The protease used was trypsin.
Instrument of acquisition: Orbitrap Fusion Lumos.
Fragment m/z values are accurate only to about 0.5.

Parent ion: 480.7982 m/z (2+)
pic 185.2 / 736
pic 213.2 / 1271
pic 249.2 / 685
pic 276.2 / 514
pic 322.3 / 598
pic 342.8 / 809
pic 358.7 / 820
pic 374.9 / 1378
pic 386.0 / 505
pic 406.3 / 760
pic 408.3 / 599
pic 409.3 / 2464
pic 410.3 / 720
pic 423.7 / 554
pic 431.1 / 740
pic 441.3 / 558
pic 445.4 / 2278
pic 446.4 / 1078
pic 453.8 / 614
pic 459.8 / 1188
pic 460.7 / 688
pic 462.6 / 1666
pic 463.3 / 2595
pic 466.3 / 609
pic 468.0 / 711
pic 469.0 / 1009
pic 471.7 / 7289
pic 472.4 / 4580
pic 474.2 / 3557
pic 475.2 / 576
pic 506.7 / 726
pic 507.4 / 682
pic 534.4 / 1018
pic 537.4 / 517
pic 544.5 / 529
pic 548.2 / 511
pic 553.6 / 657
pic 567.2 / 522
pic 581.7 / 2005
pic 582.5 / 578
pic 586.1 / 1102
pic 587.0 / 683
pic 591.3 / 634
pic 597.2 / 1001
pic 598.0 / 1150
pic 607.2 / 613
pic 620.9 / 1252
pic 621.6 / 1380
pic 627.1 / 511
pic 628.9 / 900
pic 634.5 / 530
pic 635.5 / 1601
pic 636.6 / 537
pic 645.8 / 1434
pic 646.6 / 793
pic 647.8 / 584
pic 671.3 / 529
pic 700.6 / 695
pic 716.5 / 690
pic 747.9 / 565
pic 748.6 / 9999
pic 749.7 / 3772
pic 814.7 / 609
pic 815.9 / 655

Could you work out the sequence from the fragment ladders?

With a charge of 2+, the precursor at m/z 480.7982 amounts to 959.582 Da as a neutral molecule.

The y ions, taken from the C-terminus, build up from water plus a proton (19.018):
y ion 408.3: +389.3 = an open gap
y ion 507.4: +99.1 = V
y ion 635.5: +128.1 = K/Q
y ion 748.6: +113.1 = L/I
From the last y ion up to MH+: 212.0 = a gap that may be D + P, or L/I + V (this step gives no order)

For the b series, read from the N-terminus and start from a proton (1.007):
b2 213.2: +212.2 = a gap that may be D + P, or L/I + V (this step gives no order)
b ion 553.6: +340.4 = an open gap
b ion 700.6: +147.0 = F
b ion 814.7: +114.1 = N
The whole peptide (MH+ - H2O) lies 127.9 above the last b ion, matching K/Q

These steps get as far as <212.2>L(K/Q)VFN(K/Q), leaving the gaps open. Any L could be I.

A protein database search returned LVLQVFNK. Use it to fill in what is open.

Gap 212.2 -> LV (212.152)
Total: 959.580 Da calculated, 959.582 Da from the precursor.

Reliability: 0.99
Matched peaks: {"y6": 748.6, "precursor-H2O^2": 471.7, "y6 13C": 749.7, "y5": 635.5, "y6^2": 374.9, "b2": 213.2, "b6": 700.6, "y4": 507.4, "b5": 553.6, "b7": 814.7, "y3": 408.3, "y5 13C": 636.6}